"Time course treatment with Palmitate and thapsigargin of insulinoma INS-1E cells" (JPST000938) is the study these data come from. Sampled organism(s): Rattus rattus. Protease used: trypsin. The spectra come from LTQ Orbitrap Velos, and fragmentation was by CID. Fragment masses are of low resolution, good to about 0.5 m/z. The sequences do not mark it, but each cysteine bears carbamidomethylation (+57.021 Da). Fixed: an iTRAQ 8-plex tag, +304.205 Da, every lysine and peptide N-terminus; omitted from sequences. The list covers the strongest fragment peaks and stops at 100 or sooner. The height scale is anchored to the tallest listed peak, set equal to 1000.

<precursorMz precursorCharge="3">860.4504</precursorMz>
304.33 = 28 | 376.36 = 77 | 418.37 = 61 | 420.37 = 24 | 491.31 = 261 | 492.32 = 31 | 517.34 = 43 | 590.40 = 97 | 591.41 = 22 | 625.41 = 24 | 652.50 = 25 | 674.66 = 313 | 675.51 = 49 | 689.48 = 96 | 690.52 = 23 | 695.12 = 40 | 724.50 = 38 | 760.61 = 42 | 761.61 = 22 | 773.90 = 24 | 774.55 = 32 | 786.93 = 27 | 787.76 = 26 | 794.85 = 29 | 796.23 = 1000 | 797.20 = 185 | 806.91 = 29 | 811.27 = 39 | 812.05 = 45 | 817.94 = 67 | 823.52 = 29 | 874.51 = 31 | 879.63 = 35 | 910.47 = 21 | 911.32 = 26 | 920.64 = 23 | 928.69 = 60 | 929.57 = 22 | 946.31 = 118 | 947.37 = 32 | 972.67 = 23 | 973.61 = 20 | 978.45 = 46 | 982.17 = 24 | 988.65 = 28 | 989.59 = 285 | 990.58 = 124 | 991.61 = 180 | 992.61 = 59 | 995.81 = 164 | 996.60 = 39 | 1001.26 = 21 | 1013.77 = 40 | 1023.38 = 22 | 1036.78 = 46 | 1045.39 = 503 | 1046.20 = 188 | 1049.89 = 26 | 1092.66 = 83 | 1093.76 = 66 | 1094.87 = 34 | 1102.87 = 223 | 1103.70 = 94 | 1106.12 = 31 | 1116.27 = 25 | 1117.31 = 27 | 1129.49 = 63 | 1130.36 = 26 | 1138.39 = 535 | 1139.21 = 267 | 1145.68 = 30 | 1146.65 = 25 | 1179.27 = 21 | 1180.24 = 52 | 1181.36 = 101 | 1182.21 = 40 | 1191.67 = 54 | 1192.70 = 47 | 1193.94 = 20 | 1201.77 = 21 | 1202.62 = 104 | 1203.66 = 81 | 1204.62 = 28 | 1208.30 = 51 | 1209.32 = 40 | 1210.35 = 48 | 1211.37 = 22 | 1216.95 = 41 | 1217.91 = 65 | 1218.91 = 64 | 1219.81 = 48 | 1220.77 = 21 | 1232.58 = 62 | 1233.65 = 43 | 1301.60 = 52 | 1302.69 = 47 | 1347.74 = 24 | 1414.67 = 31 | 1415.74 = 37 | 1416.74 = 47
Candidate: ADVVANDAGDRVTPAVVAYSER - 99%
Elemental formula: C103[13C]7H179N32[15N]O38
Monoisotopic mass: 2578.3294 Da
Error: -0.0 ppm
Intensity explained: 59%
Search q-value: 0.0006
Protein match: Heat shock 70 kDa protein 14 (Hspa14, Q6AYB4)
What each peak is: 376.36 [b1]; 491.31 [b2]; 492.32 [b2 isotope]; 590.40 [b3]; 591.41 [b3 isotope]; 625.41 [y5]; 674.66 [y12 2+]; 689.48 [b4]; 690.52 [b4 isotope]; 724.50 [y6]; 796.23 [y15 2+]; 823.52 [y7]; 874.51 [b6]; 910.47 [y17 2+]; 946.31 [y18 2+]; 989.59 [b7]; 990.58 [b7 isotope]; 991.61 [y9]; 992.61 [y9 isotope]; 995.81 [y19 2+]; 1045.39 [y20 2+]; 1092.66 [y10]; 1093.76 [y10 isotope]; 1102.87 [y21 2+]; 1138.39 [b20 2+]; 1191.67 [y11]; 1192.70 [y11 isotope]; 1232.58 [b10]; 1233.65 [b10 isotope]; 1347.74 [y12]